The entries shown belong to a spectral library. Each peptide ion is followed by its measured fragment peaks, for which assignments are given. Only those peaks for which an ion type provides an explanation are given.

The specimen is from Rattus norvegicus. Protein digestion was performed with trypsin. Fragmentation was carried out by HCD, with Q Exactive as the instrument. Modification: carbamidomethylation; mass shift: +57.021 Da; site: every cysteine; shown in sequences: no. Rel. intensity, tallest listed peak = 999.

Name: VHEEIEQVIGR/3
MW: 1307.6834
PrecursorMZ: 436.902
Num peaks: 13
158.093 174 y1-NH3
175.119 947 y1
215.114 203 y2-NH3
232.141 462 y2
237.135 395 b2
345.224 999 y3
366.177 256 b3
444.293 601 y4
495.219 695 b4
555.329 281 y5-NH3
572.351 291 y5
737.347 270 b6
865.399 107 b7
Match probability: 99%

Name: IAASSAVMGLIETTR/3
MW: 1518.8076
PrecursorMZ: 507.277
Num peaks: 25
143.118 172 int(AV-CO)
157.133 261 a2
158.092 87 y1-NH3
159.076 87 int(AS)
171.113 135 int(AV)
175.119 409 y1
185.129 255 b2
189.069 68 int(MG)
203.103 75 int(TT)
215.139 116 int(IE-CO)
243.134 82 int(IE)
256.167 59 b3
258.146 71 int(SAV)
259.141 69 y2-NH3
276.165 95 y2
284.197 67 int(GLI)
377.213 386 y3
501.266 162 b6
600.341 141 b7
619.340 999 y5
732.419 168 y6
788.393 101 b9
789.446 955 y7
920.487 451 y8
1019.557 71 y9
Match probability: 99%

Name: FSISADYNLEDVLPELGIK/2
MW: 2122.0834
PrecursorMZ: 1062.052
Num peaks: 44
147.113 60 y1
159.077 28 int(SA)
173.129 58 int(SI-CO)
201.123 99 int(SI)
207.113 80 a2
217.097 55 b2-H2O
227.103 57 int(PE)
235.108 165 b2
260.197 25 y2
270.145 37 int(SIS-H2O)
274.103 106 int(SAD)
278.114 36 int(YN)
288.157 27 int(SIS)
317.218 173 y3
330.181 130 b3-H2O
340.187 65 int(LPE)
348.192 26 b3
387.187 50 int(ISAD)
397.209 81 int(PELG)
417.214 57 b4-H2O
430.302 179 y4
435.223 63 b4
437.168 28 int(SADY)
510.293 99 int(PELGI)
559.343 28 y5
603.278 37 b6-H2O
621.287 45 b6
638.387 38 y6-H2O
656.397 999 y6
766.337 30 b7-H2O
769.481 288 y7
868.551 128 y8
881.374 27 b8-NH3
983.577 200 y9
1011.477 33 b9
1094.611 37 y10-H2O
1112.618 319 y10
1225.705 192 y11
1322.716 27 y12-NH3
1339.746 239 y12
1502.806 133 y13
1617.838 168 y14
1688.864 89 y15
1775.912 111 y16
Match probability: 99%